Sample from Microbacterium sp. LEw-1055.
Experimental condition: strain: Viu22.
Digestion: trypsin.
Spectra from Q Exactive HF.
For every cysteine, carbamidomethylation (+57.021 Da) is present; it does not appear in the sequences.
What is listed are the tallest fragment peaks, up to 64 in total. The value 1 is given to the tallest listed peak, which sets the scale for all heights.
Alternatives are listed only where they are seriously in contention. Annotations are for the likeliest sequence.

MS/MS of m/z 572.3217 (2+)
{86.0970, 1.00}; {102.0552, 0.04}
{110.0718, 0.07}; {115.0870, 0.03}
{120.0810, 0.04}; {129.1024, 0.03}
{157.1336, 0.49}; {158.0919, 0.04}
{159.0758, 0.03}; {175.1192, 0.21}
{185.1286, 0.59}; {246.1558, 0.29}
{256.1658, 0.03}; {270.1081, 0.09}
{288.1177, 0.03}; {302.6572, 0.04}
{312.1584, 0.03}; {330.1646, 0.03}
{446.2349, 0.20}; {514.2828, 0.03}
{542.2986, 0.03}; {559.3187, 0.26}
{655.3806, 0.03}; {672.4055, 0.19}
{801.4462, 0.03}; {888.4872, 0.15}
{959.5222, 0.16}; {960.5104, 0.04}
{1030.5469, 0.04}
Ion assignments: 175.1192: y1 +R, 246.1558: y2 +A, 446.2349: y4 +AE, 559.3187: y5 +L, 672.4055: y6 +I, 801.4462: y7 +E, 888.4872: y8 +S, 959.5222: y9 +A, 1030.5469: y10 +A, 185.1286: b2 +LA, 256.1658: b3 +A, 158.0919: y1-NH3, 542.2986: y5-NH3, 655.3806: y6-NH3, 157.1336: a2, 159.0758: AS internal, 270.1081: ASE-H2O internal, 288.1177: ASE internal, 312.1584: SEI-H2O internal, 330.1646: SEI internal, 86.0970: imm(L/I), 102.0552: imm(E)
Best candidate: LAASEILAEAR
Confidence in the match: almost certain
Mods: none
Formula: C49H86N14O17
Calculated monoisotopic mass: 1142.6295 Da
Error: -0.6 ppm
Share of listed intensity explained: 93%
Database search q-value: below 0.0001
Neutral mass: 1142.629 Da
Residues the ladder does not order: A8-E9